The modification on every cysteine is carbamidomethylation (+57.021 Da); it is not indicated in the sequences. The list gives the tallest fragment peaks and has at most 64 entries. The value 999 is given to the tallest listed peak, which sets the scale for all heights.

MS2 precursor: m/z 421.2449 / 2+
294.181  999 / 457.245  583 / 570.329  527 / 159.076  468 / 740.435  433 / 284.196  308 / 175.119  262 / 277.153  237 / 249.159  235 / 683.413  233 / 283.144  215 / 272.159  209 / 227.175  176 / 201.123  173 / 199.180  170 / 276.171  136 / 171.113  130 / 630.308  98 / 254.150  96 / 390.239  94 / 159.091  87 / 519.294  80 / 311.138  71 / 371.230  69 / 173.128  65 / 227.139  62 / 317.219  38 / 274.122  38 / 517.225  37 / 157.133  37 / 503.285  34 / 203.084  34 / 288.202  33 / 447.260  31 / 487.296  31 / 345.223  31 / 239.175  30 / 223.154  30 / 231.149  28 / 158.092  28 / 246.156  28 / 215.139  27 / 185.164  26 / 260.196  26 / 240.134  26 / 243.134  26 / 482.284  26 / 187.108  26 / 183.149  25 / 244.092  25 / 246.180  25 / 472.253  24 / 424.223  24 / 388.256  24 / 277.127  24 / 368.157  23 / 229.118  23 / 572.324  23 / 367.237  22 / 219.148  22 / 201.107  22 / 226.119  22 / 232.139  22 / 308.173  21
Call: TGLLYFK (0.99)
Modifications: none | Formula: C42H64N8O10 | Theoretical neutral mass: 840.4745 Da | Observed mass: 840.475 Da | Residues whose order the peaks leave open: F6-K7
Peak identities: 294.18: y(2), 457.25: y(3), 570.33: y(4), 683.41: y(5), 740.44: y(6), 159.08: b(2), 272.16: b(3), 276.17: y(2)-H2O, 277.15: y(2)-NH3, 254.15: b(3)-H2O, 367.24: b(4)-H2O, 171.11: int(GL), 199.18: int(LL-CO), 227.18: int(LL), 283.14: int(YF-CO), 284.20: int(GLL), 311.14: int(YF), 390.24: int(LLY), 424.22: int(LYF), 447.26: int(GLLY)

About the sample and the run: Species in the dataset: Alteromonas macleodii and Ruegeria pomeroyi DSS-3. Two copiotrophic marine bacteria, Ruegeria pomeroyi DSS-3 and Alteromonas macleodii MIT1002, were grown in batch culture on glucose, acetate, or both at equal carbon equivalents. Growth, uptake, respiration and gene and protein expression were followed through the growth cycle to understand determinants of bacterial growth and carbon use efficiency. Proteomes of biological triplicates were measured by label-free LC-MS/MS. Conditions of this sample: strain: DSS-3; material: cells; medium: glucose + acetate. The digest was prepared with trypsin. The mass spectrometer used for acquisition was Orbitrap Fusion.